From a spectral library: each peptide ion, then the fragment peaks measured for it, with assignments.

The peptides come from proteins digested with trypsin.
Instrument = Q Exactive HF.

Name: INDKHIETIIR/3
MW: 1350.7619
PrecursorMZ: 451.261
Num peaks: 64
100.0761 8
101.0715 14
110.0715 43 H immonium
120.0810 39
129.1024 72
130.0649 10
130.0865 15
132.0807 13
136.0755 9
143.1181 8
145.0970 8
147.1128 31
155.0811 18
157.1337 9
159.0913 24
170.0604 23
171.1130 8
173.0923 9
175.1187 39 y1
182.0918 9
183.1129 10
187.1441 36 int. TI-CO
215.1388 13 int. TI
218.1499 19
223.1553 10 int. HI-CO
226.1181 13
231.1240 36
244.1290 7 int. DK
251.1493 9 int. HI
288.2036 16 y2
310.1760 37
356.7183 9
391.7115 11
401.2866 8 y3
425.2017 11
441.2641 76 y7²⁺
442.2735 17
477.2190 25
478.2113 10
502.3357 52 y4
505.3121 23 y8²⁺
554.2465 14
562.8229 23 y9²⁺
565.2727 12
573.2262 19
584.8028 15
590.3053 26 b5-H2O
602.3959 25
608.3116 14 b5
610.8435 16 y10-H2O²⁺
611.3338 33 y10-NH3²⁺
619.8458 77 y10²⁺
625.3291 12
631.3770 96 y5
631.4905 7
639.2875 7
687.3743 9
689.3842 12
701.3174 11
713.4235 11
730.4468 10
744.4601 100 y6
881.5220 79 y7
951.4694 8
Confidence in the match: 99%

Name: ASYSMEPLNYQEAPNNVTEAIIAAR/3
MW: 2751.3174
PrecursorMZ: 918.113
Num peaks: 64
199.1807 5 int. II-CO
212.1035 9 int. PN
227.1750 9 int. II
277.1178 6
292.1296 6 int. YQ
300.1193 6
304.1295 7 b3-H2O
317.1923 16 y3
325.1872 11 int. PLN
326.1449 14 int. PNN
391.1606 6 b4-H2O
409.1723 6 b4
425.2125 10 int. PNNV
430.2779 20 y4
460.2631 5
464.2143 5
488.2508 7 int. PLNY
522.2018 6 b5-H2O
543.3607 13 y5
580.2070 6
589.3238 7
599.2846 7
614.3983 22 y6
616.3092 10 int. PLNYQ
626.8397 5
634.8513 26 y12²⁺
651.2409 12 b6-H2O
669.2566 7 b6
670.3715 6 y13²⁺
728.3277 7
743.4423 21 y7
745.3461 16
759.3861 12
794.9032 6
799.3519 8
816.3897 14
844.4886 100 y8
846.5065 8
931.5164 12
932.5052 6
943.5597 18 y9
1018.5423 25
1034.5238 5
1042.5559 7
1043.0361 9
1057.6035 16 y10
1105.5648 19
1117.6127 11
1118.5980 5
1171.6469 9 y11
1172.6320 7
1240.5834 6
1241.5994 6
1246.6449 5
1251.6793 12 y12-NH3
1268.6967 92 y12
1333.6829 12
1339.7281 17 y13
1462.7263 5
1463.7207 5
1468.7816 13 y14
1517.7773 8
1518.7585 7
1596.8241 5 y15
Confidence in the match: 99%

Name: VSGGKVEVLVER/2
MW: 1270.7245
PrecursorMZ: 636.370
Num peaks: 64
110.0712 9
120.0810 9
129.1024 92
130.0862 8
147.1123 14
158.0927 6 y1-NH3
175.1189 61 y1
185.1637 8
186.1244 22 int. GK
187.1073 14 b2
211.1070 8
215.1386 16
226.1171 6 b3-H2O
228.1338 18
230.1116 6
243.1424 11
246.1551 7
299.1702 15
301.1521 6 b4
303.7074 10
304.1629 6 y2
317.2171 9
322.1458 6
330.1776 10 int. SGGK
342.2153 10 int. GGKV
403.2294 11 y3
411.2361 8 b5-H2O
429.2469 23 b5
486.2972 11 y8²⁺
510.3044 11 b6-H2O
514.8038 8 y9²⁺
516.3152 20 y4
528.3130 17 b6
543.3237 37 y10²⁺
543.8180 16
556.7706 6
558.2902 9
578.3101 6
586.8348 78 y11²⁺
615.3832 34 y5
618.3549 6
619.3240 23
627.3589 17 parent-H2O²⁺
657.3594 14 b7
744.4258 100 y6
748.3361 12
798.4014 15
801.4025 22
833.3952 16
843.3187 7
843.4949 99 y7
865.9104 9
873.4085 8
875.4195 20
897.9196 8
898.4138 9
927.4582 15
928.4753 14
971.5858 11 y8
974.4763 12
1045.5176 31
1059.5211 6
1085.6343 25 y10
1172.6630 10 y11
Confidence in the match: 99%